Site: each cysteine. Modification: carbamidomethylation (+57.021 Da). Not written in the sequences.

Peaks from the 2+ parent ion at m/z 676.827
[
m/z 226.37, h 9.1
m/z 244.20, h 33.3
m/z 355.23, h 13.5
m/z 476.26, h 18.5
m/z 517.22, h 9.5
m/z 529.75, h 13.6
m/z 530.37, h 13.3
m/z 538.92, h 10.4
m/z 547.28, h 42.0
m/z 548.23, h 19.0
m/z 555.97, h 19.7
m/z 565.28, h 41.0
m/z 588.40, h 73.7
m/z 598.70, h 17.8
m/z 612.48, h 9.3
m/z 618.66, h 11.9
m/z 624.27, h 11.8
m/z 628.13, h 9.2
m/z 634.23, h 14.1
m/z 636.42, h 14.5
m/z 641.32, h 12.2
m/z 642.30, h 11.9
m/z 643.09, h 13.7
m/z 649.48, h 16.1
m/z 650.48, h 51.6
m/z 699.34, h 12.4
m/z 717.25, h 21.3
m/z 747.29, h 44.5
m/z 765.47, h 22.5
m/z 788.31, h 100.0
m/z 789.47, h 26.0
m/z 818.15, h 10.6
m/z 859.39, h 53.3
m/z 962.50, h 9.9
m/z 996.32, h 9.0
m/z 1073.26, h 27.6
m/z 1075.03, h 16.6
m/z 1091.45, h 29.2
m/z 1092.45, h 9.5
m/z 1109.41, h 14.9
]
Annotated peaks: 244.20 = y2 +PK, 517.22 = y5 +GSE, 588.40 = y6 +A, 717.25 = y7 +E, 788.31 = y8 +A, 859.39 = y9 +A, 996.32 = y10 +H, 555.97 = y11²⁺ +N, 612.48 = y12²⁺ +I, 565.28 = b5, 636.42 = b6 +A, 765.47 = b7 +E, 1109.41 = b11, 355.23 = y3-H2O, 699.34 = y7-H2O, 476.26 = b4-H2O, 547.28 = b5-H2O, 747.29 = b7-H2O, 962.50 = b10-H2O, 1091.45 = b11-H2O, 789.47 = y8+i
Likeliest peptide: EINHAAEAGSEPK - 0.99
Mods: none
Chemical formula: C56H89N17O22
Calculated monoisotopic mass: 1351.6368 Da
Bonds covered: 9 of 12
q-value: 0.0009
Source protein: tRNA (uracil-O(2)-)-methyltransferase (TRM44, Q02648)
Position in protein: 78-90
Order not fixed by the main ion series: G9-E11, P12-K13

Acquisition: Sample species: Saccharomyces cerevisiae. Proteolysis was carried out with trypsin. Fragment tolerance: 0.5 m/z.